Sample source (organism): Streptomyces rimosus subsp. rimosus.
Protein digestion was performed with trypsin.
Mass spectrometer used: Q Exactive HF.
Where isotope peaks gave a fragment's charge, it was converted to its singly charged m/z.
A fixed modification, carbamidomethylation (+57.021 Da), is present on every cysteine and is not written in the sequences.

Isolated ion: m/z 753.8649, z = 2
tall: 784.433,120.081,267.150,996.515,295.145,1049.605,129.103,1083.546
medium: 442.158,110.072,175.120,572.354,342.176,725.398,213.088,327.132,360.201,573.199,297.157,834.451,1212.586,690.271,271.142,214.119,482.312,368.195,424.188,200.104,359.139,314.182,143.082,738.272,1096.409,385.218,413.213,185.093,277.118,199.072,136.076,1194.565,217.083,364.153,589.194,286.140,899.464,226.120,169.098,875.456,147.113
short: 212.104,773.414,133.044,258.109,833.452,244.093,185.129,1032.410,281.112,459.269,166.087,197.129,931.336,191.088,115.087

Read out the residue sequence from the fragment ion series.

With a charge of 2+, the precursor at m/z 753.8649 amounts to 1505.715 Da as a neutral molecule.

Stepping through the y ions from the C-terminus, beginning from water plus a proton (19.018):
y1 175.120: +156.102 = R
y3 360.201: +185.081 = a gap that fits A + N, or G + Q (order open)
y4 459.269: +99.068 = V
y5 572.354: +113.085 = L/I
y7 784.433: +212.079 = a gap that fits D + P (order open)
y8 899.464: +115.031 = D
y9 996.515: +97.051 = P
y10 1083.546: +87.031 = S
y11 1212.586: +129.040 = E
From: last y ion; to: whole peptide (MH+); difference: 294.14 = a mass that would fit F + F

b series, reading in from the N-terminus, initial value a proton (1.007):
b2 295.145: +294.138 = a mass that would fit F + F
b3 424.188: +129.043 = E

So far the sequence reads (294.138 Da)ESPD(212.079 Da)LV(185.081 Da)R, with masses in place of the unread parts. I and L are not distinguished.

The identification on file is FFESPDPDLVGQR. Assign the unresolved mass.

- FF: calculated 294.137, observed 294.138
- PD: calculated 212.080, observed 212.079
- GQ: calculated 185.080, observed 185.081
Peptide mass: 1505.715 Da (calculated).

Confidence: high, 99%
Labelled peaks:
mz,ion
120.081,imm(F)
175.120,y1
185.093,int(SP)
199.072,int(ES-18)
213.088,int(PD)
217.083,int(ES)
267.150,a2
277.118,int(FE)
295.145,b2
360.201,y3
364.153,int(FES)
424.188,b3
459.269,y4
572.354,y5
784.433,y7
899.464,y8
996.515,y9
1083.546,y10
1212.586,y11